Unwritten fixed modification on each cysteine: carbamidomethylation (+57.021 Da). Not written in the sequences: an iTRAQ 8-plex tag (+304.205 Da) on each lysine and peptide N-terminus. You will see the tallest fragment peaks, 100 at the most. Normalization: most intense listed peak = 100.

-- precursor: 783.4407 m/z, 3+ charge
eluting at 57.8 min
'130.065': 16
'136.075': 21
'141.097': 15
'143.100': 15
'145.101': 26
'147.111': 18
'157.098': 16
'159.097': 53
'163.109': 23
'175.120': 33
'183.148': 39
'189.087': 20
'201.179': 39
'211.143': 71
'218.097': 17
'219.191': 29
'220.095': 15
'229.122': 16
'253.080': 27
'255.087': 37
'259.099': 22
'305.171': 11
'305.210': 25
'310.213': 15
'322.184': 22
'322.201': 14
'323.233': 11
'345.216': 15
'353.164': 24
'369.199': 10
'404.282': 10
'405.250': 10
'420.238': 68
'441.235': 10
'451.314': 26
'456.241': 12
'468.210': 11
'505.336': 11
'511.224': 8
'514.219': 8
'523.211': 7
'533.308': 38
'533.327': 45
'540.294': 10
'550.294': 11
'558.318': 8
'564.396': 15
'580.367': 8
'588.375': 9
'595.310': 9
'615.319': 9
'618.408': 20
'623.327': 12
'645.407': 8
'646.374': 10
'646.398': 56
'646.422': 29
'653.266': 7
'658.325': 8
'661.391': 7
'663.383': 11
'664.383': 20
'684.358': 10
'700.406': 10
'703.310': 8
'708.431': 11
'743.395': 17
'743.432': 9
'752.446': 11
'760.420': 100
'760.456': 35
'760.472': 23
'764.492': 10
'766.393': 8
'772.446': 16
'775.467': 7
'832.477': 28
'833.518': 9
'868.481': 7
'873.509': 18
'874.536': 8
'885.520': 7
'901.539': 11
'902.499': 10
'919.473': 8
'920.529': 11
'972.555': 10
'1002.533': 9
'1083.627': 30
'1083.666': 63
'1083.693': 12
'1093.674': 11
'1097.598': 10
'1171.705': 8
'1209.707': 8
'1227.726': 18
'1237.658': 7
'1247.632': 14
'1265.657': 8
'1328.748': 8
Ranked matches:
1) N(+0.98)LLWSTTGSPLIPLVEFR (prob. 0.99)
Elemental formula: C103[13C]7H174N25[15N]O30 | Calculated monoisotopic mass: 2347.3094 Da | Mass error: -3.9 ppm | Intensity explained: 34% | Residues whose order the peaks leave open: S5-T6, G8-S9, P10-L11, V15-E16
Annotation:
175.120	y1
305.210	whole tag
310.213	int PLV
322.184	y2
420.238	b1
505.336	a2
533.327	b2
550.294	y4
618.408	a3
646.398	b3
663.383	y5
743.395	y6-NH3
760.420	y6
832.477	b4
873.509	y7
902.499	b5-NH3
1002.533	b6-H2O
1083.666	y9
1209.707	y11-H2O
1227.726	y11
1237.658	a9
1247.632	b9-H2O
1265.657	b9
1328.748	y12

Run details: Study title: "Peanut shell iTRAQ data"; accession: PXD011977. The sample was sourced from Arachis hypogaea. Enzyme used for proteolysis: trypsin. Analysis was carried out on TripleTOF 5600.